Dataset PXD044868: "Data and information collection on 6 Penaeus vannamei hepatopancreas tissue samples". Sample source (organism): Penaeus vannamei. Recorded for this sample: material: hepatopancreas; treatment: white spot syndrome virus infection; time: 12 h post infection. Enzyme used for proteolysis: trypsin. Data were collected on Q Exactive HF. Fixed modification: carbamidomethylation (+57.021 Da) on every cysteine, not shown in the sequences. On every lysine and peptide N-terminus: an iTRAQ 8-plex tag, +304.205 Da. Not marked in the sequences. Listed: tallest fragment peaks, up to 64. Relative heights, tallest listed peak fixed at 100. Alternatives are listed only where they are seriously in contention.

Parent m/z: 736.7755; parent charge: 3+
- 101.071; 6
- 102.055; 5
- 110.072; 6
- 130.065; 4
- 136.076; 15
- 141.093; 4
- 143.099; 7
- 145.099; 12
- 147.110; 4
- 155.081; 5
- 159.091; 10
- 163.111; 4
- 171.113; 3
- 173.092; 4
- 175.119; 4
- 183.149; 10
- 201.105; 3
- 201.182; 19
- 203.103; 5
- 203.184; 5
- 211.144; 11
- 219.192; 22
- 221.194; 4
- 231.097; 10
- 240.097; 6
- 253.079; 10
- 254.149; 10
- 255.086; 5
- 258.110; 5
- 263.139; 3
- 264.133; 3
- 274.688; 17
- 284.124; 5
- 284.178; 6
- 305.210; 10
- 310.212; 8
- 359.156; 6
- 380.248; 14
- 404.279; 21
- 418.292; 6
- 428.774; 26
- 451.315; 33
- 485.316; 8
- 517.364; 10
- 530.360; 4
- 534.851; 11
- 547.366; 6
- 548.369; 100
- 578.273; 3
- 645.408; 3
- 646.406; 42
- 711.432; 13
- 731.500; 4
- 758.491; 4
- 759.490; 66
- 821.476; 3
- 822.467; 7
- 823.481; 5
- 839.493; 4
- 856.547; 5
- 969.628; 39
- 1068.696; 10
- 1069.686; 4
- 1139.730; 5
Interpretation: VLELPIVATEQYPK
Confidence: 0.99
Also possible: none
Intensity explained: 67% | Bonds covered: 12 of 13 | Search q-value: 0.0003 | Source protein: Isochorismatase domain-containing protein 1 (C7M84_021126, A0A423SAB7) | Location: 53-66 | Measured neutral mass: 2207.305 Da | Stretches of unproven order: T9-E10
Matched peaks: y2 at 548.369, b4 at 759.490, b3 at 646.406, b6 at 969.628, y1 at 451.315, b1 at 404.279, y2(2+) at 274.688, immonium Y at 136.076, y3 at 711.432, LP internal at 211.144, intact tag at 305.210, b7 at 1068.696, b2 at 517.364, LP-CO internal at 183.149, TE internal at 231.097, PIV internal at 310.212, y4-NH3 at 822.467, EQ-H2O internal at 240.097, TEQ internal at 359.156, immonium Q at 101.071, EQ internal at 258.110, b5 at 856.547, immonium E at 102.055, b8 at 1139.730, AT-H2O internal at 155.081, TE-CO internal at 203.103, AT internal at 173.092, y2-H2O at 530.360, a4 at 731.500, y4 at 839.493, VA internal at 171.113, y4-H2O at 821.476